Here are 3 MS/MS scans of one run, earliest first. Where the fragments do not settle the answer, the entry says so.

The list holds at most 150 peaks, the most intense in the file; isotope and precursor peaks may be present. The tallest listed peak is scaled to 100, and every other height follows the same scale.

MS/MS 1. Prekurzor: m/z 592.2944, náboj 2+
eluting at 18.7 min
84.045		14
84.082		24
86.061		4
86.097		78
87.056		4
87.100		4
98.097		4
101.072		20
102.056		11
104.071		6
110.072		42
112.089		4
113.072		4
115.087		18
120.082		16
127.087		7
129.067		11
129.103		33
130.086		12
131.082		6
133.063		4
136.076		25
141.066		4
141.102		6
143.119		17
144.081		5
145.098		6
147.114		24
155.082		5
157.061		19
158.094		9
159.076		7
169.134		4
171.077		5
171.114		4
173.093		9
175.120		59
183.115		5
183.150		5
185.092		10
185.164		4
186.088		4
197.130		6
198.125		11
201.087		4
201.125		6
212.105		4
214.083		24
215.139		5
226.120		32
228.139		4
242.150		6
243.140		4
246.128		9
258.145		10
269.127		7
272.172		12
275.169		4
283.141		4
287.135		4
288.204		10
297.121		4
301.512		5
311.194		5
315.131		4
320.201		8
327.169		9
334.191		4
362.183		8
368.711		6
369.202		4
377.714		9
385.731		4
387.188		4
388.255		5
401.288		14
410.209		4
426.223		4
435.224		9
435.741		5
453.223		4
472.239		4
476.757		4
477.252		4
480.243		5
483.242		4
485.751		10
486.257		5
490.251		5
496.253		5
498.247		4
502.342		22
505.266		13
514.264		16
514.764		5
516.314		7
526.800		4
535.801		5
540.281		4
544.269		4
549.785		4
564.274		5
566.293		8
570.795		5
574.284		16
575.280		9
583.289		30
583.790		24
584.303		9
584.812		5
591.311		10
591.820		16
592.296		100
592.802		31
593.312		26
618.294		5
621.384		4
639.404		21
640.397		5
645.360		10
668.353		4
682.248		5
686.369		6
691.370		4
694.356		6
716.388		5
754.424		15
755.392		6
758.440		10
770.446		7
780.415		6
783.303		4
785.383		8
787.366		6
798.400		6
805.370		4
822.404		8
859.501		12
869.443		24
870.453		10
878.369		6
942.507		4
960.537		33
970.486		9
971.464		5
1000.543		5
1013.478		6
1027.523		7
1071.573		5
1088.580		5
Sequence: [Formyl]-GAGTDDHTLIR (confidence 85%) or something else (confidence 15%)
Calculated mass: 1182.5629 Da | Explained intensity: 38% | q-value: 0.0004 | From protein: Annexin A5 (ANXA5, P08758) | Location: 261-271 | Stretches of unproven order: none
Peak assignments:
86.097,L/I immonium
87.100,L/I immonium isotope
110.072,H immonium
112.089,R-NH3 immonium
129.067,a2
131.082,internal GT-CO
141.066,internal GT-H2O
157.061,b2
158.094,y1-NH3
159.076,internal GT
175.120,y1
186.088,a3
197.130,internal TL-H2O
214.083,b3
215.139,internal TL
287.135,a4
288.204,y2
297.121,b4-H2O
311.194,y5-H2O++
315.131,b4
320.201,y5++
368.711,y6-H2O++
369.202,y6-NH3++
377.714,y6++
401.288,y3
426.223,y7-H2O++
435.224,y7++
485.751,y8++
486.257,y8++ isotope
502.342,y4
505.266,y9-H2O++
514.264,y9++
514.764,y9++ isotope
549.785,y10++
583.289,precursor-H2O++
583.790,precursor-H2O++ isotope
621.384,y5-H2O
639.404,y5
682.248,b7
754.424,y6
783.303,b8
869.443,y7
870.453,y7 isotope
878.369,b9-H2O
970.486,y8
1027.523,y9

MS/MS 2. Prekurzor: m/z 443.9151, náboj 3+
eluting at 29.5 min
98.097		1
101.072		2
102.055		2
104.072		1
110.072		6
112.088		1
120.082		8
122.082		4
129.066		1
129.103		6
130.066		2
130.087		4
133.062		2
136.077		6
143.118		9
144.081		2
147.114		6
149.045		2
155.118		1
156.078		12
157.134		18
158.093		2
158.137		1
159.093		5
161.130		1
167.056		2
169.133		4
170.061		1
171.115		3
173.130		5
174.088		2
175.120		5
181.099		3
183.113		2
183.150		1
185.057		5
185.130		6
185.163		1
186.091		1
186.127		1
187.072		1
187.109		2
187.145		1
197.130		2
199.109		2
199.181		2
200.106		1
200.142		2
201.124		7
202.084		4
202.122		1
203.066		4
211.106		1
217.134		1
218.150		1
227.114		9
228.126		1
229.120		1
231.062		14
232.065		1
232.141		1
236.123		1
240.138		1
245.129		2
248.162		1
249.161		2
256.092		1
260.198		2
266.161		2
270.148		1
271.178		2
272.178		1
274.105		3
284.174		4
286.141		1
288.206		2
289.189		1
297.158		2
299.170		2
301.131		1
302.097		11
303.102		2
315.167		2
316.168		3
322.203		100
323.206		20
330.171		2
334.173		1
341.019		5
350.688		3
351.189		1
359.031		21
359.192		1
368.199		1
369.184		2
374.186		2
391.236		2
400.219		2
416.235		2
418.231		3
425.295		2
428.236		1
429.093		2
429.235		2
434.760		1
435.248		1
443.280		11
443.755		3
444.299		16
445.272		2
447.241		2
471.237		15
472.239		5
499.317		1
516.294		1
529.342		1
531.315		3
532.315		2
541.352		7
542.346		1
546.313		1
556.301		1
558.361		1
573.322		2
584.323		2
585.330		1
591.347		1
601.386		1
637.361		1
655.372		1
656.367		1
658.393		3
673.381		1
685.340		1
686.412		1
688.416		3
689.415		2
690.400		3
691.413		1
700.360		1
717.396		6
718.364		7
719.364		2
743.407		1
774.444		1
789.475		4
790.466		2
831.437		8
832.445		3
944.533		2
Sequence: ALNSIID[Carbamidomethyl]VYHK (confidence 75%) or something else (confidence 25%)
Peak assignments:
110.072,H immonium
129.103,y1-H2O
130.087,y1-NH3
136.077,Y immonium
147.114,y1
157.134,a2
158.137,a2 isotope
185.130,b2
271.178,a3
284.174,y2
299.170,b3
368.199,b4-H2O
369.184,b4-NH3
447.241,y3
516.294,y8++
546.313,y4
700.360,y5-H2O
718.364,y5
719.364,y5 isotope
831.437,y6
832.445,y6 isotope
944.533,y7

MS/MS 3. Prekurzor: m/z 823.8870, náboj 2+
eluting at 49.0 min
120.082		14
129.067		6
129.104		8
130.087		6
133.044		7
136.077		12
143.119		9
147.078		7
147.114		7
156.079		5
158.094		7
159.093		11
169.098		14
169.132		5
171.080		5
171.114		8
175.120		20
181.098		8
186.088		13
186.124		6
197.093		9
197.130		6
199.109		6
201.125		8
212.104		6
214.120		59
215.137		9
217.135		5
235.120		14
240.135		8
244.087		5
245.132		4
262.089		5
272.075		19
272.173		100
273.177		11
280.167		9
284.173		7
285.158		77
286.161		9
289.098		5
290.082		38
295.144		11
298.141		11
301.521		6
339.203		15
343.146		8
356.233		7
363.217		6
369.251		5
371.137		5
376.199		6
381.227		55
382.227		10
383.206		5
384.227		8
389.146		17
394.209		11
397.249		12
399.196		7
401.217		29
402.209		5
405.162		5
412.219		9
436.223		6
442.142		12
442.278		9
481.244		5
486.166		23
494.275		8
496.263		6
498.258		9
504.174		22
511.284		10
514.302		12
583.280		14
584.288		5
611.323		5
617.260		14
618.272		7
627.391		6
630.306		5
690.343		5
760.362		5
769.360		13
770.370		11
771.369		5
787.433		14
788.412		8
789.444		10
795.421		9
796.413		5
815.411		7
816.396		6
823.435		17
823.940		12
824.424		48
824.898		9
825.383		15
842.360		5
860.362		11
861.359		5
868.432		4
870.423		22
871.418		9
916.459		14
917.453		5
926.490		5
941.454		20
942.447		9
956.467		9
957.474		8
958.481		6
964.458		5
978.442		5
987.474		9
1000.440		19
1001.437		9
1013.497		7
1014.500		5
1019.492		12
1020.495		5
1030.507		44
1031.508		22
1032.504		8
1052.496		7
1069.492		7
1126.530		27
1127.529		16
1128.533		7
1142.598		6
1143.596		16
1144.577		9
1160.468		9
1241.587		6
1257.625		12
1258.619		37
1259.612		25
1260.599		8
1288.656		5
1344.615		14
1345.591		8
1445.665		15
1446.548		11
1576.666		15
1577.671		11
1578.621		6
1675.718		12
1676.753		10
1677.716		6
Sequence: [Formyl]-TC[Carbamidomethyl]VDINEC[Carbamidomethyl]LLEPR (confidence 90%)
Calculated mass: 1645.7440 Da | Explained intensity: 30% | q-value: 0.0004 | From protein: Fibrillin-1 (FBN1, P35555) | Location: 1970-1982 | Stretches of unproven order: T1-C2
Peak assignments:
133.044,C(cam) immonium
158.094,y1-NH3
175.120,y1
262.089,a2
272.075,b2-H2O
272.173,y2
273.177,y2 isotope
290.082,b2
371.137,b3-H2O
383.206,y3-H2O
389.146,b3
394.209,y6++
401.217,y3
486.166,b4-H2O
504.174,b4
514.302,y4
617.260,b5
627.391,y5
860.362,b7
861.359,b7 isotope
916.459,y7
1013.497,y8-NH3
1014.500,y8-NH3 isotope
1030.507,y8
1031.508,y8 isotope
1032.504,y8 2nd isotope
1143.596,y9
1241.587,y10-NH3
1258.619,y10
1259.612,y10 isotope

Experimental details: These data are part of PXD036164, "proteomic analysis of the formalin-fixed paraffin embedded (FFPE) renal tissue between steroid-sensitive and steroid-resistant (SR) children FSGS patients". Organism(s): Homo sapiens. Conditions of this sample: material: kidney biopsy, formalin-fixed paraffin-embedded; clinical group: focal segmental glomerulosclerosis (children). The digesting enzyme was trypsin. The fragmentation method was HCD, and the measurements were made on Q Exactive HF.